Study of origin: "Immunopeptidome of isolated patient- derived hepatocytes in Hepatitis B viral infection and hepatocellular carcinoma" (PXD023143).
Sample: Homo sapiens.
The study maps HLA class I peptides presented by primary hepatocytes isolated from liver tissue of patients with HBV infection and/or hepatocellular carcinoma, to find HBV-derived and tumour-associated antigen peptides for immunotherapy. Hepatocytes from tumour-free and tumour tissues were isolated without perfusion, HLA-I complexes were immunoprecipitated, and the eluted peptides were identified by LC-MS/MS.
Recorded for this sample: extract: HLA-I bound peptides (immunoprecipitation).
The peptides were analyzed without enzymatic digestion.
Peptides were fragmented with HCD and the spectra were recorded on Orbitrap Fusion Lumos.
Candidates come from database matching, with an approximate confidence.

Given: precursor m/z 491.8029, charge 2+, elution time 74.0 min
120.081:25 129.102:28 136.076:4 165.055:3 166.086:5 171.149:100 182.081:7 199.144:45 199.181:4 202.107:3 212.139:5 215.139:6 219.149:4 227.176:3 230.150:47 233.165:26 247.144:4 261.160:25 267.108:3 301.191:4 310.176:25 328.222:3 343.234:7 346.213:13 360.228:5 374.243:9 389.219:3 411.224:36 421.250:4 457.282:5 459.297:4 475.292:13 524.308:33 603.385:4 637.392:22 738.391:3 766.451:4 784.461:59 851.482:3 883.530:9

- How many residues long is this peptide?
  It has 8 residues.

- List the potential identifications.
  VVFLITKY
Est. probability: 99%
Could also be: nothing close

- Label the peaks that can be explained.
  120.081 (imm F), 136.076 (imm Y), 171.149 (a2), 182.081 (y1), 199.144 (b2), 199.181 (LI-CO internal), 212.139 (TK-H2O internal), 215.139 (IT internal), 219.149 (VF-CO internal), 227.176 (LI internal), 230.150 (TK internal), 233.165 (FL-CO internal), 247.144 (VF internal), 261.160 (FL internal), 310.176 (y2), 328.222 (LIT internal), 343.234 (ITK internal), 346.213 (b3), 360.228 (VFL internal), 374.243 (FLI internal), 411.224 (y3), 459.297 (b4), 475.292 (FLIT internal), 524.308 (y4), 637.392 (y5), 766.451 (y6-H2O), 784.461 (y6), 883.530 (y7)

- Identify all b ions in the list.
  b2, b3 and b4.

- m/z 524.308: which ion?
  The peak at m/z 524.308 is y4: the last 4 residues (ITKY), charge 1+.

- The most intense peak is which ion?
  That peak, m/z 171.149, is a2: the first 2 residues (VV), charge 1+, minus CO.

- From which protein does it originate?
  Clathrin heavy chain 1 (CLTC, Q00610), residues 272 to 279.